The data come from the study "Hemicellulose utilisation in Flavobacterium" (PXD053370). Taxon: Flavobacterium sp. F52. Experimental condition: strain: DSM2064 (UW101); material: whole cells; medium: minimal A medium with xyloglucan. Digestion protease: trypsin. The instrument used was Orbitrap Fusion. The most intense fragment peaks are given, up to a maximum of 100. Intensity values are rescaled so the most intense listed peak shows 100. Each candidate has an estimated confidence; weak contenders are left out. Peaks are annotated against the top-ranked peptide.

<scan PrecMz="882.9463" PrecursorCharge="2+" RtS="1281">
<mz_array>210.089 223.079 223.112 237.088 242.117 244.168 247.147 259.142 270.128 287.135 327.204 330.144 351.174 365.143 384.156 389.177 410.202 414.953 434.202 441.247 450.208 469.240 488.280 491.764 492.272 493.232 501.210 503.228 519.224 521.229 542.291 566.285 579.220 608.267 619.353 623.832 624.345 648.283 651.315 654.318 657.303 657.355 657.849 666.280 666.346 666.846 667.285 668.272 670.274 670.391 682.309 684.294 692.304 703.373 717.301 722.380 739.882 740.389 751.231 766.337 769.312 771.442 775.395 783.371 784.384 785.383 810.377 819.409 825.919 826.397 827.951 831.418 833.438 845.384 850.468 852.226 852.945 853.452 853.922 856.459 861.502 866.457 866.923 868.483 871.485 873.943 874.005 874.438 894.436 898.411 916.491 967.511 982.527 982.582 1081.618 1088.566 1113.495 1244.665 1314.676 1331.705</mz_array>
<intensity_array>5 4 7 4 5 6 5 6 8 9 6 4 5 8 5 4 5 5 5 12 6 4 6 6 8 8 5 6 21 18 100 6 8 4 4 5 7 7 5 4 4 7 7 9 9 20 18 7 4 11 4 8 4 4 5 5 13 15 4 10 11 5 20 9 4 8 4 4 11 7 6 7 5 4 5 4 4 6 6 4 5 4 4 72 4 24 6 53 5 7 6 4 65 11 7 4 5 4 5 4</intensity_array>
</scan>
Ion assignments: 244.17 (y2) | 542.29 (y5) | 670.39 (y6) | 771.44 (y7) | 868.48 (y8) | 982.53 (y9) | 491.76 (y9^2) | 1081.62 (y10) | 1244.67 (y11) | 1331.71 (y12) | 666.35 (y12^2) | 739.88 (y13^2) | 775.40 (y14^2) | 825.92 (y15^2) | 287.14 (b3) | 434.20 (b4) | 521.23 (b5) | 684.29 (b6) | 783.37 (b7) | 850.47 (y8-18) | 1314.68 (y12-17) | 657.36 (y12-18^2) | 657.85 (y12-17^2) | 503.23 (b5-18) | 666.28 (b6-18) | 667.29 (b6-17) | 766.34 (b7-17) | 259.14 (a3) | 873.94 (parent-18^2) | 874.44 (parent-17^2) | 327.20 (internal-PTK) | 441.25 (internal-NPTK) | 740.39 (y13^2 isotope)
ID: NTAFSYVNPTKPSNPK, 99%
PTMs: none
Formula: C79H121N21O25
Monoisotopic mass: 1763.8842 Da
Matched intensity: 59%
Backbone bonds with an ion: 12 of 15
Order not fixed by the main ion series: P12-N14, P15-K16